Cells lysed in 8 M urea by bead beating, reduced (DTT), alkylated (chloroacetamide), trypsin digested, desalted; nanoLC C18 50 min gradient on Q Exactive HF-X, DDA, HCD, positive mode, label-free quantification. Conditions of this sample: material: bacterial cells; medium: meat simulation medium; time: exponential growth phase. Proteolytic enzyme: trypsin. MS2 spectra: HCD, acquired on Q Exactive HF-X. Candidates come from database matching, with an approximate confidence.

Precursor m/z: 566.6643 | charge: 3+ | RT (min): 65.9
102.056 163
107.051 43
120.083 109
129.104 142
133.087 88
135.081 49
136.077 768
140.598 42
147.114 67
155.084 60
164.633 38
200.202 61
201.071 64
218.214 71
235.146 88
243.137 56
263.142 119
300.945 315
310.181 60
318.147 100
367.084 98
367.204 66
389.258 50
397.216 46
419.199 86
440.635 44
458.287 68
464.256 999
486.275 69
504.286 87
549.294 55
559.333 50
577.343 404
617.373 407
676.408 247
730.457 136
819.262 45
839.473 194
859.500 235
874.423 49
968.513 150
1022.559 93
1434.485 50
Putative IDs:
#1 KFIDLLEYVLPGYK (0.99)
PTMs: none
Monoisotopic mass: 1696.9440 Da
Matched intensity: 78%
Bond coverage: 11 of 13
Source protein: RNase adapter RapZ (rapZ, A0AAW9JZ18)
Residues: 227-240
Measured neutral mass: 1696.971 Da
Peak labels:
m/z 147.114: y1 +K
m/z 310.181: y2 +Y
m/z 367.204: y3 +G
m/z 464.256: y4 +P
m/z 577.343: y5 +L
m/z 676.408: y6 +V
m/z 839.473: y7 +Y
m/z 968.513: y8 +E
m/z 389.258: b3 +KFI
m/z 504.286: b4 +D
m/z 617.373: b5 +L
m/z 730.457: b6 +L
m/z 859.500: b7 +E
m/z 1022.559: b8 +Y
m/z 129.104: y1-H2O
m/z 486.275: b4-H2O
m/z 155.084: int. PG
m/z 235.146: int. YV-CO
m/z 243.137: int. LE
m/z 263.142: int. YV
m/z 318.147: int. PGY
m/z 102.056: imm(E)
m/z 120.083: imm(F)
m/z 136.077: imm(Y)